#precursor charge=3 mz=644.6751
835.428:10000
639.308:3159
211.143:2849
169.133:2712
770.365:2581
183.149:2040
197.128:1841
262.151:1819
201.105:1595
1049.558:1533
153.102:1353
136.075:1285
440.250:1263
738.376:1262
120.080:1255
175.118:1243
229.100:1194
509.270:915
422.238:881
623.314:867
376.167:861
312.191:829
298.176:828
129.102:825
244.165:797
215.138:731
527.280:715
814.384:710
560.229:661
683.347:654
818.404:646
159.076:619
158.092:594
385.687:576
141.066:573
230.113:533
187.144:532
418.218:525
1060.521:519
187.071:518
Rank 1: (+26.02)-LATQSNEITIPVTFESR
Confidence: 85%
Not ruled out: none found
Modifications: an acetaldehyde adduct on the N-terminus
Calculated mass: 1931.0000 Da
Precursor mass error: +1.8 ppm
Explained intensity: 77%
Protein: Heat shock protein beta-1 (HSPB1, P04792)
Organism: Homo sapiens
Observed mass: 1931.003 Da
Order not fixed by the main ion series: L1-A2, N6-E7, T9-I10, T13-E15
Annotated peaks:
835.428:10000 <y7>
639.308:3159 <y5>
211.143:2849 <b2>
169.133:2712 <int. PV-CO>
770.365:2581 <b7>
183.149:2040 <a2>
197.128:1841 <int. PV>
262.151:1819 <y2>
201.105:1595 <?>
1049.558:1533 <y9>
153.102:1353 <?>
136.075:1285 <?>
440.250:1263 <b4>
738.376:1262 <y6>
120.080:1255 <imm(F)>
175.118:1243 <y1>
229.100:1194 <?>
509.270:915 <b5-H2O>
422.238:881 <b4-H2O>
623.314:867 <b6-H2O>
376.167:861 <?>
312.191:829 <b3>
298.176:828 <int. PVT>
129.102:825 <?>
244.165:797 <?>
215.138:731 <int. IT>
527.280:715 <b5>
814.384:710 <?>
560.229:661 <?>
683.347:654 <?>
818.404:646 <y7-NH3>
159.076:619 <?>
158.092:594 <y1-NH3>
385.687:576 <?>
141.066:573 <?>
230.113:533 <int. TQ>
187.144:532 <int. IT-CO>
418.218:525 <y7²⁺>
1060.521:519 <?>
187.071:518 <?>

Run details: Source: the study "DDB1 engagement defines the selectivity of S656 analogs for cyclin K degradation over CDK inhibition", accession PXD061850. The sample comes from Homo sapiens. The study characterises S656, a molecular glue degrader that drives CRL4-dependent degradation of cyclin K, found in a phenotypic screen of primary acute myeloid leukemia specimens. Whole-proteome mass spectrometry compared OCI-AML5 cells treated for 5 hours with 8 µM S656 or DMSO vehicle in biological triplicate. OCI-AML5 cells treated with DMSO or 8 µM S656 for 5 h, lysed in Triton X-100 buffer, trypsin digested; Q Exactive HF with FAIMS stepping six compensation voltages, m/z 540-661 window; PEAKS X Pro and DEP analysis. Protease: trypsin. These are HCD spectra acquired on Q Exactive HF.